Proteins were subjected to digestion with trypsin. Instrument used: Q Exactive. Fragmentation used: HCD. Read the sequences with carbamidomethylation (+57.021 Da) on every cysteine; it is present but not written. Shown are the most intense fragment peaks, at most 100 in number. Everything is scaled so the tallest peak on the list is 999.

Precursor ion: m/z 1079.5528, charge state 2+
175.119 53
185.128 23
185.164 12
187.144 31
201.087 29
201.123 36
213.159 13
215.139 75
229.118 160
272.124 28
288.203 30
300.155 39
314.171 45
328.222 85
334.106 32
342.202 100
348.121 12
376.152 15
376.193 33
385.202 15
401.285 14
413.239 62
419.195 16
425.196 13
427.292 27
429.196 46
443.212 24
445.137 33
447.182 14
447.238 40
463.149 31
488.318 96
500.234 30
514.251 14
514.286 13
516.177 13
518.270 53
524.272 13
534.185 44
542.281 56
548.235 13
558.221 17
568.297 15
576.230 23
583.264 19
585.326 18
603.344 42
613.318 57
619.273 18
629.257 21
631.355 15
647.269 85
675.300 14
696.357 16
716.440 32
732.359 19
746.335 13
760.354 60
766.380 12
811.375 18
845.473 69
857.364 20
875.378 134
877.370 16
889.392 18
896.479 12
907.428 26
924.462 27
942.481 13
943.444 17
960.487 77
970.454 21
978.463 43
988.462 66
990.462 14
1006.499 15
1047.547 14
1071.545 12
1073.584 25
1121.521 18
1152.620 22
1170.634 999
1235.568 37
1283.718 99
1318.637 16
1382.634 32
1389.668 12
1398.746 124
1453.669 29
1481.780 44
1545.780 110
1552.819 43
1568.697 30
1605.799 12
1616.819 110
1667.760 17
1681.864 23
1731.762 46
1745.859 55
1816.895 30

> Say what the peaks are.
175.119 = y_1 +R, 288.203 = y_2 +L, 401.285 = y_3 +L, 488.318 = y_4 +S, 603.344 = y_5 +D, 845.473 = y_7 +EL, 1073.584 = y_9 +LD, 1170.634 = y_10 +P, 1283.718 = y_11 +I, 1398.746 = y_12 +D, 1545.780 = y_13 +M(+15.99), 1616.819 = y_14 +A, 1745.859 = y_15 +E, 1816.895 = y_16 +A, 229.118 = b_2 +VE, 342.202 = b_3 +I, 413.239 = b_4 +A, 542.281 = b_5 +E, 613.318 = b_6 +A, 760.354 = b_7 +M(+15.99), 875.378 = b_8 +D, 988.462 = b_9 +I, 942.481 = y_8-H2O, 1152.620 = y_10-H2O, 1481.780 = y_13-CH4SO, 1552.819 = y_14-CH4SO, 1681.864 = y_15-CH4SO, 524.272 = b_5-H2O, 696.357 = b_7-CH4SO, 857.364 = b_8-H2O, 924.462 = b_9-CH4SO, 970.454 = b_9-H2O, 201.123 = a_2, 514.286 = a_5, 585.326 = a_6, 732.359 = a_7, 1047.547 = precursor-CH4SO(2+), 185.128 = int(IA), 201.087 = int(AE), 272.124 = int(AEA), 314.171 = int(EIA), 334.106 = int(AM(+15.99)D), 348.121 = int(EAM(+15.99)), 376.152 = int(M(+15.99)DI), 443.212 = int(EIAE), 463.149 = int(EAM(+15.99)D), 568.297 = int(PLDEL)

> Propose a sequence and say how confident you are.
VEIAEAM(+15.99)DIPLDELDSLLR [0.99]

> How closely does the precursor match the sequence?
Since the calculated m/z is 1079.5510, the error works out to +1.6 ppm.

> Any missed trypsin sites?
No site was missed.

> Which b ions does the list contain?
b2, b3, b4, b5, b6, b7, b8 and b9.

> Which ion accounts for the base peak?
m/z 1170.634 is labelled y_10, which refers to the last 10 residues (PLDELDSLLR), charge 1+.